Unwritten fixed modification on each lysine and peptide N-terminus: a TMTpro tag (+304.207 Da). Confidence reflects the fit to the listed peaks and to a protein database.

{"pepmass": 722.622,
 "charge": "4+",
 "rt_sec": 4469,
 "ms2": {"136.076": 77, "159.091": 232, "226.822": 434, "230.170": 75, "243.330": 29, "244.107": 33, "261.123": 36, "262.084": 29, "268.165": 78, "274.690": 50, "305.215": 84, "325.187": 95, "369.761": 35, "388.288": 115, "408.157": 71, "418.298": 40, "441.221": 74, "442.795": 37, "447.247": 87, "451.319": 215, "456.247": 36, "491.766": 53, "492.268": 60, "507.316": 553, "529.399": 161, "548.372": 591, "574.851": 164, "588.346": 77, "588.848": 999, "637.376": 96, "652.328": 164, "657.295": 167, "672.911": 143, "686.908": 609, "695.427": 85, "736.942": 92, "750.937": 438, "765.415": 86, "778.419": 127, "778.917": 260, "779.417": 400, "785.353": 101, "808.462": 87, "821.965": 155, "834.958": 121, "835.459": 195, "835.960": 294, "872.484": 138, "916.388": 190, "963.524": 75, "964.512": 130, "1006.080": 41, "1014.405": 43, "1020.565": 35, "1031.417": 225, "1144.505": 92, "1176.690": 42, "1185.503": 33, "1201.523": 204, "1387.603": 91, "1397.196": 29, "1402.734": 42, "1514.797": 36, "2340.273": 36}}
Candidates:
#1 KFEYPVQWGIDMQSEHER (firm)
Modifications: only the fixed ones | Elemental formula: C118[13C]14H197N29[15N]4O37S | From protein: Asparagine--tRNA ligase (asnS, Q6MP15) | Residues: 374-391 | Neutral mass: 2886.459 Da | Order not fixed by the main ion series: K1-F2, S14-E15, H16-R18
Fragment assignments: y3 = 441.221 | y5 = 657.295 | y6 = 785.353 | y7 = 916.388 | y8 = 1031.417 | y9 = 1144.505 | y10 = 1201.523 | y11 = 1387.603 | b2++ = 442.795 | b3++ = 507.316 | b4 = 1176.690 | b4++ = 588.848 | b5++ = 637.376 | b6++ = 686.908 | b7++ = 750.937 | b9++ = 872.484 | b8-NH3++ = 835.459 | int. WG = 244.107 | int. YP = 261.123 | int. PVQ = 325.187 | immonium Y = 136.076 | immonium W = 159.091 | intact tag = 305.215 | b8-NH3++ iso1 = 835.960

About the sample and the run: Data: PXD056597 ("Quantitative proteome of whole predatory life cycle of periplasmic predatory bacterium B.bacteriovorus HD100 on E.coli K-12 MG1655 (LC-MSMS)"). Sample organism: Bdellovibrio bacteriovorus HD100. Recorded for this sample: strain: HD100 and K-12 MG1655; material: cell pellet; genotype: wild type; medium: Ca/HEPES buffer. Protein digestion was performed with trypsin. Acquired on Orbitrap Fusion Lumos.